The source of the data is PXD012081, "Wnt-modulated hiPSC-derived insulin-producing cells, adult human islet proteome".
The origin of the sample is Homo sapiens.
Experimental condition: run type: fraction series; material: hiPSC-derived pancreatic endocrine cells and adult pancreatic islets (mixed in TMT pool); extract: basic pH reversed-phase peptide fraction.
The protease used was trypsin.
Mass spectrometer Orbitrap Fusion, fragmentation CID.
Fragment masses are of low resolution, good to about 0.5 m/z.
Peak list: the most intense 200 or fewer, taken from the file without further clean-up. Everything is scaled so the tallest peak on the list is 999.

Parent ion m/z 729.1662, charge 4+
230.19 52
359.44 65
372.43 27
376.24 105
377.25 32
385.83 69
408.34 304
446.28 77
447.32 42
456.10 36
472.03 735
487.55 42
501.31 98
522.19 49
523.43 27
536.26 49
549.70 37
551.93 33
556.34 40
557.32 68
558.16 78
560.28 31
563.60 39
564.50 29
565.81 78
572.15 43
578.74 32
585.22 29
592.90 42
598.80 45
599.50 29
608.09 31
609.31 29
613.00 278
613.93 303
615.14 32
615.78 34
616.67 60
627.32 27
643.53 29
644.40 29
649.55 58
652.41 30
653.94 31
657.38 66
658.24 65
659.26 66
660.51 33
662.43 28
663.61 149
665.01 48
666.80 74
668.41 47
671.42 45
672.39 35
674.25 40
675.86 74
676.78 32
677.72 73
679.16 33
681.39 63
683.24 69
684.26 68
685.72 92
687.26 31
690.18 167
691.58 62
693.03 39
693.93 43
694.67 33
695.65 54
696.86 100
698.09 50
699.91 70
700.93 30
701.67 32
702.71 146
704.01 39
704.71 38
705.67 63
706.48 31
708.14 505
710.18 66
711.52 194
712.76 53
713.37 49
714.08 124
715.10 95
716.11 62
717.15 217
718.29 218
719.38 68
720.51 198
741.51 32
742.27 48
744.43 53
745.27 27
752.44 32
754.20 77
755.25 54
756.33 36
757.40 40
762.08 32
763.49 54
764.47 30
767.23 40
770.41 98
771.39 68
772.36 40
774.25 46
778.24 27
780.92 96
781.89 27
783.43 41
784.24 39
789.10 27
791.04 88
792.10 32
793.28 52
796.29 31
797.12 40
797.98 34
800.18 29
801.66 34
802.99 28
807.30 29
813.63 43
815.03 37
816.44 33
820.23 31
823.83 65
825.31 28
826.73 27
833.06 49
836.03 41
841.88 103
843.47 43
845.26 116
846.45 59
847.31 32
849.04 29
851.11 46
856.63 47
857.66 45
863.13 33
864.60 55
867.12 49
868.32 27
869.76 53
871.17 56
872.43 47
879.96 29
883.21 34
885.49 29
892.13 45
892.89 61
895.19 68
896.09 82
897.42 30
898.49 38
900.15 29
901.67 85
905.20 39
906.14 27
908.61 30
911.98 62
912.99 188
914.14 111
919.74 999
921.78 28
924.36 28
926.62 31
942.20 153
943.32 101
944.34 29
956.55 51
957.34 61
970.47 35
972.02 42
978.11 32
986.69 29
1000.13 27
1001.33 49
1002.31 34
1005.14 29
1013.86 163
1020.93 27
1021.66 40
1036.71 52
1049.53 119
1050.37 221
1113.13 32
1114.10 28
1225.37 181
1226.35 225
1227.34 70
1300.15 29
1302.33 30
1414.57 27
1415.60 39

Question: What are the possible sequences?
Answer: [+229.1629]-LK[+229.1629]DGEETTVEEIK[+229.1629]AFC[+57.0215]K[+229.1629]
Probability correct: 99%

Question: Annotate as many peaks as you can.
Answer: 376.24 [y1 +K[+229.1629]] | 536.26 [y2 +C[+57.0215]] | 613.00 [y6^2] | 841.88 [y10^2] | 1050.37 [y14^2] | 408.34 [b3^2 +[+229.1629]-LK[+229.1629]D] | 501.31 [b5^2 +GE] | 780.92 [b10^2] | 845.26 [b11^2 +E] | 377.25 [y1 isotope]

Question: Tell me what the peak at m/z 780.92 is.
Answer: m/z 780.92 corresponds to b10^2, i.e. the first 10 residues (LKDGEETTVE), charge 2+.

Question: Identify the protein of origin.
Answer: Medium-chain acyl-CoA ligase ACSF2, mitochondrial (ACSF2, Q96CM8), residues 558 to 574.